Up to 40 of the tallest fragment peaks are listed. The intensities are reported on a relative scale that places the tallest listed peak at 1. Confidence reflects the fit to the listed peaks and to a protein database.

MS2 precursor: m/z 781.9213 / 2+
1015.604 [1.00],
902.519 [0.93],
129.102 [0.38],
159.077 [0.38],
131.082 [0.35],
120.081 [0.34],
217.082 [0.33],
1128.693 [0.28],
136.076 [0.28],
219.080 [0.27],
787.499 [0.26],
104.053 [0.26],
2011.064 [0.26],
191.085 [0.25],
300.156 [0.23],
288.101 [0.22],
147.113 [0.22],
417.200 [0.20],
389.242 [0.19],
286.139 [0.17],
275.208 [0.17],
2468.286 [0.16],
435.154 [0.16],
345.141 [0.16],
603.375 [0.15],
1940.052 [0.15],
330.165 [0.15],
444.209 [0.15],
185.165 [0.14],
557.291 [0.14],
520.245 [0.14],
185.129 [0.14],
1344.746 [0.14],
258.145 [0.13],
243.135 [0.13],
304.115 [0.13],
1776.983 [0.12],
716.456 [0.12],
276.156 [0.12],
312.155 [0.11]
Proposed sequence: MSSELLDALTILEK (confidence 0.99)
Elemental formula: C68H119N15O24S
Mass error: +0.5 ppm
Intensity explained: 66%
Cleavages seen: 10 of 13
Protein: Transcription termination/antitermination protein NusA (nusA, P32727)
Residues: 1-14
Precursor neutral mass: 1561.828 Da
Stretches of unproven order: M1-S2, S3-E4, T10-I11
Interpreted peaks: 104.053 Imm-M, 129.102 y1-H2O, 147.113 y1, 185.129 int(AL), 191.085 a2, 217.082 int(SE), 219.080 b2, 243.135 int(EL), 258.145 y2-H2O, 276.156 y2, 288.101 b3-H2O, 300.156 int(LDA), 304.115 int(SSE), 312.155 int(SEL-H2O), 330.165 int(SEL), 389.242 y3, 417.200 int(SSEL), 435.154 b4, 603.375 y5, 716.456 y6, 787.499 y7, 902.519 y8, 1015.604 y9, 1128.693 y10

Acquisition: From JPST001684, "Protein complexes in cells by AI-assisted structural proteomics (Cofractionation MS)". In terms of species, the sample is from Bacillus subtilis subsp. subtilis str. 168. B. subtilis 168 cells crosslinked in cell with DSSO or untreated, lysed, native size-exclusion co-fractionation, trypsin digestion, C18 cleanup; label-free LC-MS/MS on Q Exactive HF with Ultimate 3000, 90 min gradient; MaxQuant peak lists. Recorded for this sample: strain: 168. Enzyme: trypsin.